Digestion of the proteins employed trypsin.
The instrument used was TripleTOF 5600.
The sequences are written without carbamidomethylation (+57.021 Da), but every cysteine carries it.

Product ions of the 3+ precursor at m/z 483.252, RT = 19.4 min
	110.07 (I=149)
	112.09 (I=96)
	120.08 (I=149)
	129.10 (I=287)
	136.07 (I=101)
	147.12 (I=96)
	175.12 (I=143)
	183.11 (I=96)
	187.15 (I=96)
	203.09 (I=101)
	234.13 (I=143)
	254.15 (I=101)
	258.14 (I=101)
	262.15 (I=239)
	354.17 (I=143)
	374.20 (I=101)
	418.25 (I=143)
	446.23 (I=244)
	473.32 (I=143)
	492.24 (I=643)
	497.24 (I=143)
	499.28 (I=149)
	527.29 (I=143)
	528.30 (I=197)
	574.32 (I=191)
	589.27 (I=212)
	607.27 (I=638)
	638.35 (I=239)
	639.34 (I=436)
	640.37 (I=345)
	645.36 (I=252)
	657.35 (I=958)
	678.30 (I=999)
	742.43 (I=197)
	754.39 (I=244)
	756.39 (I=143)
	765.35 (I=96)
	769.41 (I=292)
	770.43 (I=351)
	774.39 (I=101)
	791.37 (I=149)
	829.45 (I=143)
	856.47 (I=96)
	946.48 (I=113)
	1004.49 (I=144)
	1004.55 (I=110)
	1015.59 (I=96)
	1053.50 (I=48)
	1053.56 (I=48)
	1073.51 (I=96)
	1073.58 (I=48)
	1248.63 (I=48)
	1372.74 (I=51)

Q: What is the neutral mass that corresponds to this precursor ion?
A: 1446.734 Da, calculated as (m/z − 1.00728) × 3.

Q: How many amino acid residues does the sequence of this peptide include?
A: Peptide length = 14 residues.

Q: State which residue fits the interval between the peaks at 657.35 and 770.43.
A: The separation is 113.08, consistent with leucine or isoleucine (L/I) at residue mass 113.08.

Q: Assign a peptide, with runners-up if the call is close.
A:
- KAGLEGTLADTESR (99%)

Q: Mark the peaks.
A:
ion	m/z
y1	175.12
y2	262.15
y4	492.24
y5	607.27
y6	678.30
y7	791.37
y12	1248.63
b5	499.28
b7	657.35
b8	770.43
y5-H2O	589.27
b2-NH3	183.11
b7-H2O	639.34
imm(R-NH3)	112.09

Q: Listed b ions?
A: b5, b7 and b8.

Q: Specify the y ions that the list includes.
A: y1, y2, y4, y5, y6, y7 and y12.